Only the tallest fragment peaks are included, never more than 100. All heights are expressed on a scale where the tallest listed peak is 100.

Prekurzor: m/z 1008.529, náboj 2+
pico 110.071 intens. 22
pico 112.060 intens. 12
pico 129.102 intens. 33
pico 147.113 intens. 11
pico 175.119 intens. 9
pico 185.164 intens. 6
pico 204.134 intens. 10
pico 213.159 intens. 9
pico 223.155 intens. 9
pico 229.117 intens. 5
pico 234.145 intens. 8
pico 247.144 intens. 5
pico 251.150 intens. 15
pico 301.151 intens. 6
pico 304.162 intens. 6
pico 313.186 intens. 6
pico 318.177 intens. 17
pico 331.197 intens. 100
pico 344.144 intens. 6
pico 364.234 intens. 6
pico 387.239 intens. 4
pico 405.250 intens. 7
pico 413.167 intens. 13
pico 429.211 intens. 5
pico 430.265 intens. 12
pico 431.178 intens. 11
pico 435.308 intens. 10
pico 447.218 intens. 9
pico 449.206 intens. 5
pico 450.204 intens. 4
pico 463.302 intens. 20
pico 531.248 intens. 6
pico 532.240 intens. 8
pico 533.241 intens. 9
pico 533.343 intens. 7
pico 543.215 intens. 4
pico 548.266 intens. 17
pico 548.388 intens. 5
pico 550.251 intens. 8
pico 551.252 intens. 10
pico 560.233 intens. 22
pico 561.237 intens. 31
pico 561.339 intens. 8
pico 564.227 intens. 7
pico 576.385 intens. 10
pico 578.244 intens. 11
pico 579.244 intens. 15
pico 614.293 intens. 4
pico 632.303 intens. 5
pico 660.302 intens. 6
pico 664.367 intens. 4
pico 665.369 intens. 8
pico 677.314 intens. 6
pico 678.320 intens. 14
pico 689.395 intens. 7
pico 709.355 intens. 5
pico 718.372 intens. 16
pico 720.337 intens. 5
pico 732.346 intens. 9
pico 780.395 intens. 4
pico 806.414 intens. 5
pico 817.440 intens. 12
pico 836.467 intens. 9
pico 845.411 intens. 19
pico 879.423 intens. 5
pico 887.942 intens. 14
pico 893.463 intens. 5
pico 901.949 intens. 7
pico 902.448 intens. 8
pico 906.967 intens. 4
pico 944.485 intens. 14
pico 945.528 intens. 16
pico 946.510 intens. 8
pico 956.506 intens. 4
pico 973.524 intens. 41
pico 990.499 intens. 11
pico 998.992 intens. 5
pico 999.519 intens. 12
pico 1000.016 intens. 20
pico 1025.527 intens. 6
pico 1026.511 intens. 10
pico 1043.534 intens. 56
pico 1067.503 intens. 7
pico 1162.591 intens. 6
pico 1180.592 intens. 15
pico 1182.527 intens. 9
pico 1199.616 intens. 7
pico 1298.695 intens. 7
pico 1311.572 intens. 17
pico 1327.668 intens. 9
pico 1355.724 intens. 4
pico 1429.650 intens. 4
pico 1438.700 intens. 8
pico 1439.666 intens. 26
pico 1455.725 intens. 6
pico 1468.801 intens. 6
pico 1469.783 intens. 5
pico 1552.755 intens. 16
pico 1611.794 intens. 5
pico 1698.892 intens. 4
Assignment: KLYGVQFHPEVGLTENGK, secure
Molecular formula: C92H142N24O27
Theoretical neutral mass: 2015.0476 Da
Explained intensity: 44%
Cleavages seen: 15 of 17
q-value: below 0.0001
From protein: GMP synthase [glutamine-hydrolyzing] (Gmps, Q3THK7)
Protein's organism: Mus musculus
Observed mass: 2015.043 Da
Order not shown by the fragments: G4-V5, P9-E10
Assigned peaks: 1043.534 y10 | 973.524 b8 | 129.102 y1-H2O | 110.071 H immonium | 1000.016 prec-NH3^2 | 318.177 y3 | 548.266 y5 | 718.372 y7 | 945.528 a8 | 1180.592 y11 | 944.485 y17^2 | 887.942 y16^2 | 999.519 prec-H2O^2 | 817.440 y8 | 147.113 y1 | 1026.511 y10-NH3 | 204.134 y2 | 447.218 y4 | 1327.668 y12 | 836.467 b7 | 561.339 b5 | 1438.700 y13-NH3 | 1298.695 b11 | 689.395 b6 | 405.250 b3 | 533.343 a5 | 1199.616 b10 | 1025.527 y10-H2O | 1455.725 y13 | 301.151 y3-NH3 | 1162.591 y11-H2O | 1468.801 b13 | 531.248 y5-NH3 | 1611.794 y15 | 429.211 y4-H2O | 806.414 y15^2 | 879.423 y16-NH3^2 | 1698.892 b15 | 1355.724 b12 | 956.506 b8-NH3 | 387.239 b3-H2O | 906.967 b16^2

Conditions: Organism: Mus musculus. Digestion of the proteins employed trypsin. Note that the data were acquired on Orbitrap Exploris 480 with HCD fragmentation.